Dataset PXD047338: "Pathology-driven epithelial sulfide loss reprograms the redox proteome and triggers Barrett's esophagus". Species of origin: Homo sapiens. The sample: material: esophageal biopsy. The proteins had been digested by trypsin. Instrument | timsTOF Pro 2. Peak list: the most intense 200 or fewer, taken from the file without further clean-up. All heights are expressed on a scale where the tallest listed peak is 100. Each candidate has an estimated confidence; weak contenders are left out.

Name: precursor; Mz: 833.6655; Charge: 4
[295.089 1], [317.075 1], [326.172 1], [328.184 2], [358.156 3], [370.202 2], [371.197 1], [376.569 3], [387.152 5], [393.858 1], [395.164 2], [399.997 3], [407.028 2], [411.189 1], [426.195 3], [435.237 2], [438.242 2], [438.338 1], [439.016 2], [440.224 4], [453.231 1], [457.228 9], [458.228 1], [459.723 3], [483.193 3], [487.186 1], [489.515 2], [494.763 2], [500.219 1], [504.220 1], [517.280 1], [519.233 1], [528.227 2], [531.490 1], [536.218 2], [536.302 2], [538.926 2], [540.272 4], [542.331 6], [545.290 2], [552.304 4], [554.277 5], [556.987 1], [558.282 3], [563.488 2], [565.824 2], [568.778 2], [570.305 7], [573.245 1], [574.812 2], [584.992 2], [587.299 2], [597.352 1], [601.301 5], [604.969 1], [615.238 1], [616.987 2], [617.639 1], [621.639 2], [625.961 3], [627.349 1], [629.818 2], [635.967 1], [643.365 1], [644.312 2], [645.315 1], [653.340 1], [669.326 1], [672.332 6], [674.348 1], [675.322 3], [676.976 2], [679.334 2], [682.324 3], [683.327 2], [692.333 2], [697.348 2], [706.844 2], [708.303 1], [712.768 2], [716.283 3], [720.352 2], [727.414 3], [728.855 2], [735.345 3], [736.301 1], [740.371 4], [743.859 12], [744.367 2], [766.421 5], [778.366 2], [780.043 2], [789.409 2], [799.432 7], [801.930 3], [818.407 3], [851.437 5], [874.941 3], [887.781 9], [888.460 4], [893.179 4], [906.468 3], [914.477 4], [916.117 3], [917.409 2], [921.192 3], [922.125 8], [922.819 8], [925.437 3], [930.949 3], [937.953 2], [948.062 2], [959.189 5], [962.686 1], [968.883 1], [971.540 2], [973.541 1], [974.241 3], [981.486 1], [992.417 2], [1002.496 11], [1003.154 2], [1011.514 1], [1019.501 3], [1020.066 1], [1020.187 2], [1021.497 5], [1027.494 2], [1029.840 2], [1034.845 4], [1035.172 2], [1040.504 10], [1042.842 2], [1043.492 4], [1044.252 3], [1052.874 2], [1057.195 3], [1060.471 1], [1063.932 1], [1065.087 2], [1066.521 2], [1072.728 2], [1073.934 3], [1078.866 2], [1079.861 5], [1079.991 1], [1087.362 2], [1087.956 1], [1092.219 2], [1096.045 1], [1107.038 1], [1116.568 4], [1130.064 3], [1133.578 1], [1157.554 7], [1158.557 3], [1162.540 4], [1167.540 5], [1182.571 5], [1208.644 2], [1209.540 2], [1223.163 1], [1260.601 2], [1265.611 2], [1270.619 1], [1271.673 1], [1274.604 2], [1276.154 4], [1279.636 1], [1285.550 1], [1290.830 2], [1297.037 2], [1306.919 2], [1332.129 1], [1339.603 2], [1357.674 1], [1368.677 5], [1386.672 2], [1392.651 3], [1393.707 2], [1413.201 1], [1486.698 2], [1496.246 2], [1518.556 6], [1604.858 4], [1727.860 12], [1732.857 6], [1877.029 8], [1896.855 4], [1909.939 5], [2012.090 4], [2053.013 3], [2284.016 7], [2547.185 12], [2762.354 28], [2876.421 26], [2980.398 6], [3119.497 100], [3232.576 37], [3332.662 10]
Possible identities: {"VLDELTLSKTDLEM[Oxidation]QIESLNEELAYM[Dioxidation]KK": "fairly high"}
Modified residues: oxidation on M14 and dioxidation on M26 | Molecular formula: C143H239N33O53S2 | Calculated monoisotopic mass: 3330.6462 Da | Error: -4.0 ppm | Backbone bonds with an ion: 21 of 27 | Taxon: Homo sapiens | Measured neutral mass: 3330.633 Da
Fragment annotation: 328.184: b3 | 438.242: y3 | 453.231: y11+++ | 457.228: b4 | 458.228: b4 13C | 552.304: b5-H2O | 570.305: b5 | 601.301: y4 | 653.340: b6-H2O | 672.332: y5 | 679.334: y11++ | 735.345: y12-NH3++ | 743.859: y12++ | 744.367: y12++ 13C | 766.421: b7-H2O | 778.366: y19+++ | 887.781: y22+++ | 914.477: y7 | 937.953: y15++ | 1040.504: y26+++ | 1043.492: y8 | 1157.554: y9 | 1158.557: y9 13C | 1265.611: b22-NH3++ | 1270.619: y10 | 1274.604: y21++ | 1357.674: y11 | 1486.698: y12 | 1727.860: y14 | 1732.857: b15 | 2053.013: y17-CH4SO | 2547.185: b22 | 2762.354: y23 | 2876.421: b25-H2O | 3119.497: y26 | 3232.576: y27